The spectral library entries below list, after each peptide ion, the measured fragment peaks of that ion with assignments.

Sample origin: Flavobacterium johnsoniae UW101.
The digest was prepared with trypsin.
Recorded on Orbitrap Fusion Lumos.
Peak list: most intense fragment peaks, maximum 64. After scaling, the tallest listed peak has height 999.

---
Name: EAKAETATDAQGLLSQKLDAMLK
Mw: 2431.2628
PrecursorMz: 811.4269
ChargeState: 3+
productMz: [156.283,156.898,161.047,163.550,166.965,170.689,173.092,173.287,177.359,178.209,183.076,190.108,195.054,200.139,230.118,260.196,286.635,288.375,293.949,306.093,311.171,329.181,349.953,382.207,400.219,462.275,493.923,587.272,683.333,690.385,691.397,714.608,805.763,818.482,866.468,929.496,1033.569,1053.044,1146.653,1173.535,1316.748,1317.757,1445.829,1565.214]
i: [110,116,121,112,118,109,141,118,118,223,133,132,128,186,141,292,160,145,141,172,186,258,152,214,270,248,170,217,219,184,173,156,210,211,200,189,999,230,675,240,237,389,182,153]
annotation: [null,null,null,null,null,null,"a2",null,null,null,"b2-H2O",null,null,"int. AK",null,"y2",null,null,null,null,"b3-H2O","b3",null,"b4-H2O","b4","y4",null,"b12^2+","b7-H2O","y6",null,null,null,"y7","y16^2+",null,"y9",null,"y10","b12","y12",null,null,null]
P(correct): 99%

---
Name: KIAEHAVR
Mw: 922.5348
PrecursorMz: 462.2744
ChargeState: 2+
productMz: [95.941,100.902,104.027,108.618,108.792,110.071,129.102,141.615,142.223,144.732,148.311,150.032,270.776,482.284,521.437,611.327,682.363,695.597,713.290,795.448]
i: [85,92,77,90,88,90,670,130,108,140,108,116,156,493,173,213,999,171,186,503]
annotation: [null,null,null,null,null,"Imm-H",null,null,null,null,null,null,null,"y4",null,"y5","y6",null,null,"y7"]
P(correct): 99%

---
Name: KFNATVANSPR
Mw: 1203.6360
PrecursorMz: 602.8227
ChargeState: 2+
productMz: [110.071,114.552,122.787,128.385,129.102,131.161,133.258,136.075,143.869,147.112,151.596,152.037,153.799,161.179,161.654,175.118,178.209,231.148,258.159,275.527,275.552,276.170,291.556,301.619,333.830,334.025,342.176,345.191,356.741,416.725,481.665,544.283,561.744,569.866,570.274,593.816,594.312,594.805,643.351,744.399,785.437,815.436,851.808,922.424,929.478,1059.516,1076.545]
i: [61,47,48,43,833,49,40,65,44,95,48,49,52,55,57,122,59,122,75,59,58,91,64,59,71,65,84,74,65,57,64,245,66,64,225,75,191,80,288,415,64,347,84,67,999,95,610]
annotation: [null,null,null,null,null,null,null,null,null,null,null,null,null,null,null,"y1",null,null,"b2-H2O",null,null,"b2",null,null,null,null,"y3-NH3",null,null,null,null,"y5",null,null,null,"p-H2O^2+","p-NH3^2+",null,"y6","y7",null,"y8",null,null,"y9","y10-NH3","y10"]
P(correct): 99%

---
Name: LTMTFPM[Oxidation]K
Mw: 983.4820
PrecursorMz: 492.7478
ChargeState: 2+
productMz: [99.365,100.124,104.052,106.928,107.453,110.071,110.851,113.675,120.080,129.102,130.086,133.213,135.956,136.076,141.902,142.122,143.117,144.412,147.113,152.107,157.841,171.113,175.119,187.144,193.229,205.064,205.102,209.103,212.863,214.053,215.139,228.135,230.150,245.096,248.161,249.090,285.157,292.096,306.112,311.174,327.167,327.202,351.203,375.133,391.201,393.144,410.203,414.147,428.213,474.200,639.315,658.389,706.357,726.395,757.455,770.357,790.466,871.405,939.690,963.389]
i: [104,89,179,80,88,388,98,101,280,423,140,105,101,137,105,271,982,129,312,109,136,301,174,570,134,396,157,164,155,266,359,149,194,259,350,401,165,162,204,138,185,326,678,582,999,257,256,146,319,196,275,233,258,167,185,234,152,157,154,141]
annotation: [null,null,"Imm-M",null,null,null,null,null,"Imm-F","y1-H2O","y1-NH3",null,null,null,null,null,null,null,"y1",null,null,null,null,"a2",null,null,null,null,null,null,"b2",null,"y2-CH4SO",null,null,null,null,null,null,null,null,"y3-CH4SO",null,null,"y3",null,null,null,null,null,"y5",null,"y6-CH4SO",null,null,"y6",null,"y7",null,null]
P(correct): 99%

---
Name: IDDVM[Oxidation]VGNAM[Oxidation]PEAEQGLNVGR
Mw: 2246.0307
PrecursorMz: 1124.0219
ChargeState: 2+
productMz: [175.119,202.043,202.498,213.124,219.115,222.518,232.140,233.131,247.111,254.329,298.140,312.191,330.129,331.208,344.145,362.138,372.884,415.219,418.176,443.213,444.489,445.251,464.248,477.165,489.211,558.335,560.340,572.242,576.235,590.249,615.356,693.399,743.414,758.439,765.338,842.445,872.459,913.402,931.419,943.493,1060.022,1092.532,1118.598,1151.578,1152.564,1169.590,1170.460,1252.629,1290.573,1298.607,1316.627,1323.663,1387.673,1400.609,1437.708,1494.726,1502.713,1558.724,1562.747,1584.335,1593.800,1594.796,1676.807,1740.824]
i: [40,26,24,43,30,25,119,30,81,26,33,38,77,30,121,69,26,59,34,68,28,127,33,183,30,35,30,41,65,101,115,29,176,36,37,90,81,30,70,134,58,35,55,41,52,999,48,137,36,31,93,146,45,30,83,319,30,174,84,33,70,94,38,45]
annotation: ["y1",null,null,null,"int. VM[Oxidation]-CO",null,"y2",null,"int. VM[Oxidation]",null,"int. PEA",null,"int. DDV","y3","b3","int. DVM[Oxidation]",null,"a4","int. M[Oxidation]VGN","b4",null,"y4",null,"int. DDVM[Oxidation]",null,"y5",null,"b5-H2O",null,"b5","y6",null,"y7",null,null,null,"y8","b9-H2O","b9","y9",null,null,null,"y11-H2O","y11-NH3","y11",null,"y12-CH4SO",null,"y12-H2O","y12","y13-CH4SO","y13",null,"y14-CH4SO","y15-CH4SO",null,"y15",null,null,"y16-CH4SO","y16-CH4SO M+1",null,"y17-CH4SO"]
P(correct): 99%

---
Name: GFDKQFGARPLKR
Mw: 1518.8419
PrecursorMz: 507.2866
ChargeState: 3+
productMz: [129.102,136.075,143.117,143.308,147.112,163.005,173.127,175.118,177.102,183.149,187.144,200.494,205.096,226.118,235.143,238.230,242.186,244.128,356.210,399.256,400.915,439.256,439.592,464.285,472.792,488.279,488.949,496.609,501.286,501.613,513.348,528.309,536.822,562.332,600.869,602.362,649.378,649.871,658.382,711.414,730.454,772.468,844.447,898.525,927.551,999.132,1233.132]
i: [494,82,112,41,57,34,43,427,691,37,47,43,113,70,50,43,61,65,133,101,98,73,117,49,278,90,67,50,57,103,89,125,509,47,467,100,60,140,999,69,51,249,67,82,98,51,46]
annotation: [null,null,null,null,null,null,null,"y1","a2",null,null,null,"b2",null,null,null,"int. LK","int. DK",null,"y7^2+","y10^3+","y11^3+","y11^3+ M+1",null,"y8^2+","y12^3+",null,null,"p-H2O^3+","p-NH3^3+","y4","y9-NH3^2+","y9^2+",null,"y10^2+",null,"y11-H2O^2+","y11-NH3^2+","y11^2+",null,null,null,null,null,"y8-NH3",null,null]
P(correct): 99%